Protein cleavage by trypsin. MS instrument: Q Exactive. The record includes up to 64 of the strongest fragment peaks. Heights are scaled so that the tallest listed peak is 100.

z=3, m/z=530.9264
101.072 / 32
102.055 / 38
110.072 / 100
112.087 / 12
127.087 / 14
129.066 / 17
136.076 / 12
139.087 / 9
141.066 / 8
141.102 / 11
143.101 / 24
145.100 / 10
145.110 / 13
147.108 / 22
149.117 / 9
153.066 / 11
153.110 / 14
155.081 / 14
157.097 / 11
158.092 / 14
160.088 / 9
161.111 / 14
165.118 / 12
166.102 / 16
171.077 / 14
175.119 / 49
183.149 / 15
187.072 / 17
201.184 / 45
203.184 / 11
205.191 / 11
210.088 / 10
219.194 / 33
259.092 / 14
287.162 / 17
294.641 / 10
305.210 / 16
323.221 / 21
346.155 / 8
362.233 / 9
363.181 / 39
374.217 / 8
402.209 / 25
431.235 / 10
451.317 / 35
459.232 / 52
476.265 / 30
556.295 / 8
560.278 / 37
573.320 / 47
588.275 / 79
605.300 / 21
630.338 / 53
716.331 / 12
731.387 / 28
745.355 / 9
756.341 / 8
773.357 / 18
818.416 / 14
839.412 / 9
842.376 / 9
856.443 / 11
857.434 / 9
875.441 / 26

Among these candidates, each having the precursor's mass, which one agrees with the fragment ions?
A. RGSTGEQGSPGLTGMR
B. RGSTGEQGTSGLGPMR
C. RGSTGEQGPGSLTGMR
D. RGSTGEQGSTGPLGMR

The answer is D, RGSTGEQGSTGPLGMR.

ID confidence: confident
Annotated peaks: 175.119 is y1; 363.181 is y3; 476.265 is y4; 573.320 is y5; 287.162 is y5 2+; 630.338 is y6; 731.387 is y7; 818.416 is y8; 875.441 is y9; 402.209 is b4; 459.232 is b5; 588.275 is b6; 294.641 is b6 2+; 716.331 is b7; 773.357 is b8; 158.092 is y1-NH3; 346.155 is y3-NH3; 556.295 is y5-NH3; 857.434 is y9-H2O; 842.376 is b9-H2O; 374.217 is a4; 431.235 is a5; 560.278 is a6; 745.355 is a8; 127.087 is int. GP-CO; 155.081 is int. GP; 187.072 is int. GE; 101.072 is Q immonium; 102.055 is E immonium; 112.087 is R-NH3 immonium